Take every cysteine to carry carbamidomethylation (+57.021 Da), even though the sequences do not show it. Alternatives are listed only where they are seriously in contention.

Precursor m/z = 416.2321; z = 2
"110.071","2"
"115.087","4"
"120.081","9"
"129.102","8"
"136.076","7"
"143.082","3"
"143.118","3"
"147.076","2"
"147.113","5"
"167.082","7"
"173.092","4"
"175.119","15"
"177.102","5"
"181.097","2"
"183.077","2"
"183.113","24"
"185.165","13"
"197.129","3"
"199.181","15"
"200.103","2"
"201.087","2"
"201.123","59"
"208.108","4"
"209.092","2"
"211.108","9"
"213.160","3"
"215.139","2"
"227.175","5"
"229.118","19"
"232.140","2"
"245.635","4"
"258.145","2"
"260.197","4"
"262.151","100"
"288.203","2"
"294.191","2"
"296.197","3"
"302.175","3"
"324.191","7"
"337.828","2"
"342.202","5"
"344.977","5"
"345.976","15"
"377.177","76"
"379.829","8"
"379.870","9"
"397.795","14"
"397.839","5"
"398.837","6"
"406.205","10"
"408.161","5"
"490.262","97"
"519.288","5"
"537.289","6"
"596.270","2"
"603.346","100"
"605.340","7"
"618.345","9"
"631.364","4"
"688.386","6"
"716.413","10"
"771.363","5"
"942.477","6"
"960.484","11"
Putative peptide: EVIIN(+0.98)SR
Confidence: high, 98%
Monoisotopic mass: 830.4498 Da
Protein: Propionyl-CoA carboxylase alpha chain, mitochondrial (PCCA, P05165)
Protein positions: 487-493
Neutral mass: 830.450 Da
Assignments: 175.119 is y1+ | 262.151 is y2+ | 377.177 is y3+ | 490.262 is y4+ | 245.635 is y4++ | 603.346 is y5+ | 302.175 is y5++ | 229.118 is b2+ | 342.202 is b3+ | 211.108 is b2-H2O+ | 324.191 is b3-H2O+ | 201.123 is a2+ | 185.165 is int. VI-CO | 199.181 is int. II-CO | 213.160 is int. VI | 227.175 is int. II

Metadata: This sample is of Homo sapiens origin. Conditions of this sample: strain: Jurkat T cells with Raji B cells; material: cell lysate; extract: Strep-Tactin affinity purification of PD-1 complexes. Enzymatic digestion was performed using trypsin. Mass spectrometer used: Orbitrap Fusion Lumos. Peaks come from MaxQuant's processed lists, in which most multiply charged fragments are given as 1+.